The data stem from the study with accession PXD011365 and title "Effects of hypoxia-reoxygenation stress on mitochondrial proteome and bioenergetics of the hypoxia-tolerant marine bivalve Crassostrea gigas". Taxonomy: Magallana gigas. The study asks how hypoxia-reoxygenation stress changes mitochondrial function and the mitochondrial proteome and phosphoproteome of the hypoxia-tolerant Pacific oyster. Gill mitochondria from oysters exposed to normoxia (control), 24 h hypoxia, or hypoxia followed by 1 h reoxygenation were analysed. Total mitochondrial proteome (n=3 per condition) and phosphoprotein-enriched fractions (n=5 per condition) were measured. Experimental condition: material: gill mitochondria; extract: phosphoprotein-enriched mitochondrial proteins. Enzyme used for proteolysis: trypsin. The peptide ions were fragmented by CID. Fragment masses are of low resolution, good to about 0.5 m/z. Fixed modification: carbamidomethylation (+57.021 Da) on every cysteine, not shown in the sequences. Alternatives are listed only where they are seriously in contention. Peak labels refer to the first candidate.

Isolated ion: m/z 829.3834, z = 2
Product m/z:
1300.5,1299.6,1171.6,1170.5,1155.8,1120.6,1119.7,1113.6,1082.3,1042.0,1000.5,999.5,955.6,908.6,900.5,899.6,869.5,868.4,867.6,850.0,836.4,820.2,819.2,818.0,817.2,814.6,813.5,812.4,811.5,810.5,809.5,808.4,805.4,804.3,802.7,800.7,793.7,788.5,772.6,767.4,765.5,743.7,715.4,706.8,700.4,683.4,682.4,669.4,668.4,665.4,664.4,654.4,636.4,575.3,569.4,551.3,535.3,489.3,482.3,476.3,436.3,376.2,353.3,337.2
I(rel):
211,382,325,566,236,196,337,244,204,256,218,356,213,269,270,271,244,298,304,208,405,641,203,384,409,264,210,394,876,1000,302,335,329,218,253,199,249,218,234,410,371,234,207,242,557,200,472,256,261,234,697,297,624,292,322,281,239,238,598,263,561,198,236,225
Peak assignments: 376.2 is y3, 489.3 is y4, 636.4 is y5, 765.5 is y6, 836.4 is y7, 999.5 is y8, 1113.6 is y9, 1170.5 is y10, 1299.6 is y11, 706.8 is y12 2+, 804.3 is b7-H2O, 805.4 is b7-NH3, 820.2 is precursor-H2O 2+, 1000.5 is y8 isotope, 1171.6 is y10 isotope, 1300.5 is y11 isotope
First choice: MNIEGNYAEFLNSR
Estimated confidence: 99%
Monoisotopic mass: 1656.7566 Da | Mass error: -2.6 ppm | Intensity explained: 26% | Precursor neutral mass: 1656.752 Da | Residues whose order the peaks leave open: M1-N2, N12-R14